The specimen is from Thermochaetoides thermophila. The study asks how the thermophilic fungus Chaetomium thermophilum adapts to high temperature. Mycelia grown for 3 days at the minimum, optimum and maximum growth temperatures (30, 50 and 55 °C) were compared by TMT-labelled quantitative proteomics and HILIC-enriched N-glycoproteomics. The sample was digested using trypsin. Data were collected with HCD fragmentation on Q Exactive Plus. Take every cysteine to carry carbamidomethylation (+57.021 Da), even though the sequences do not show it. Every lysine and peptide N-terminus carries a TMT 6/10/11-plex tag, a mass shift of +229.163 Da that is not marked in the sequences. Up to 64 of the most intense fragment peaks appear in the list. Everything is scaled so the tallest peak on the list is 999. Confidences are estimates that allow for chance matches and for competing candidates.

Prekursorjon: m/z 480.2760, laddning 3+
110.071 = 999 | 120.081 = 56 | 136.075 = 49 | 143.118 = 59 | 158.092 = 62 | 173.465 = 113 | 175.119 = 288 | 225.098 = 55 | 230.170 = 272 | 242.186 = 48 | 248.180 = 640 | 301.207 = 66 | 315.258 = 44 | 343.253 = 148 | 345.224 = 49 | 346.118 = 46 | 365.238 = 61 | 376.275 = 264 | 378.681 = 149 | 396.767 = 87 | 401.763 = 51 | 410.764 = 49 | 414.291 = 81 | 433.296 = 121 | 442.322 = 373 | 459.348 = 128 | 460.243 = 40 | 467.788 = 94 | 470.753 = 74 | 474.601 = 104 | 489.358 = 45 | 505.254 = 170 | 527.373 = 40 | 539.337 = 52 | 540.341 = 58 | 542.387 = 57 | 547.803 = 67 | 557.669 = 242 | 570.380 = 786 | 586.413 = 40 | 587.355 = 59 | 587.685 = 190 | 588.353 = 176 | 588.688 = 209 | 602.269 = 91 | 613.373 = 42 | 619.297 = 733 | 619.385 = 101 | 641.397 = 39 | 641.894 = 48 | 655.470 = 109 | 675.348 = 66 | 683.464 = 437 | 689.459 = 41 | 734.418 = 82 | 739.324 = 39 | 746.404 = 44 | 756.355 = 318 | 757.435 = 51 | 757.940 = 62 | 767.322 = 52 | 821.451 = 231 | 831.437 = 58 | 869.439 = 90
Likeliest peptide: LVQLHNCAVR
Probability correct: 0.99
Monoisotopic mass: 1437.8077 Da | Precursor error: -1.1 ppm | Explained intensity: 59% | From protein: Uncharacterized protein (CTHT_0061150, G0SF84) | Residues: 503-512 | Organism: Chaetomium thermophilum | Observed mass: 1437.806 Da
Fragment assignments: 175.119 = y1, 345.224 = y3, 505.254 = y4, 619.297 = y5, 756.355 = y6, 378.681 = y6^2+, 869.439 = y7, 343.253 = b1, 442.322 = b2, 570.380 = b3, 683.464 = b4, 410.764 = b5^2+, 467.788 = b6^2+, 547.803 = b7^2+, 158.092 = y1-17, 602.269 = y5-17, 739.324 = y6-17, 401.763 = b5-18^2+, 315.258 = a1, 542.387 = a3, 655.470 = a4, 474.601 = p-17^3+, 346.118 = internal NCA, 110.071 = imm. H, 230.170 = whole tag